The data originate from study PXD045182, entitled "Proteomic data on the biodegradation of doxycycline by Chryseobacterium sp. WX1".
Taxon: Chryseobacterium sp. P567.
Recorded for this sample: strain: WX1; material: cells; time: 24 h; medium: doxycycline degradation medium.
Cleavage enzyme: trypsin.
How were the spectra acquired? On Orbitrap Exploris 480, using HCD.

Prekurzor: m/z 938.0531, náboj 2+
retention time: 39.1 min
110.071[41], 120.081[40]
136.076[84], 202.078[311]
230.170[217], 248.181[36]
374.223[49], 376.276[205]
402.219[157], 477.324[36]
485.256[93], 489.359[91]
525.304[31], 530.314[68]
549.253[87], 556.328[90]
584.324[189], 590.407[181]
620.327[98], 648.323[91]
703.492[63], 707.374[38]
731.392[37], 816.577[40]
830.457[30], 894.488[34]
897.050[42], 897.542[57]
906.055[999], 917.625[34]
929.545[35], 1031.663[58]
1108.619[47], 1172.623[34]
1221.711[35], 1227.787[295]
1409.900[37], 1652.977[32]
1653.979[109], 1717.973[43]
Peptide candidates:
  (+229.16)-GDM(+15.99)VPVNTLITLK(+229.16) 99%
PTMs: a TMT 6/10/11-plex tag on the N-terminus, oxidation on M3 and a TMT 6/10/11-plex tag on K13
Elemental formula: C78[13C]8H149N17[15N]2O24S
Calculated mass: 1874.0953 Da
Mass error: -1.9 ppm
Matched intensity: 75%
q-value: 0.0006
Protein match: Efflux RND transporter permease subunit (EU348_18560, A0A411DRR7)
Residues: 795-807
Neutral mass: 1874.092 Da
Stretches of unproven order: G1-D2, P5-V6
Fragment assignments:
- 230.170: tag ion
- 374.223: a2
- 376.276: y1
- 402.219: b2
- 485.256: b3-64
- 489.359: y2
- 525.304: internal PVNTL
- 549.253: b3
- 584.324: b4-64
- 590.407: y3
- 620.327: a4
- 648.323: b4
- 703.492: y4
- 816.577: y5
- 894.488: b7-64
- 906.055: precursor-64(2+)
- 917.625: y6
- 929.545: precursor-17(2+)
- 1031.663: y7
- 1108.619: b9-64
- 1172.623: b9
- 1221.711: b10-64
- 1227.787: y9
- 1409.900: y11-64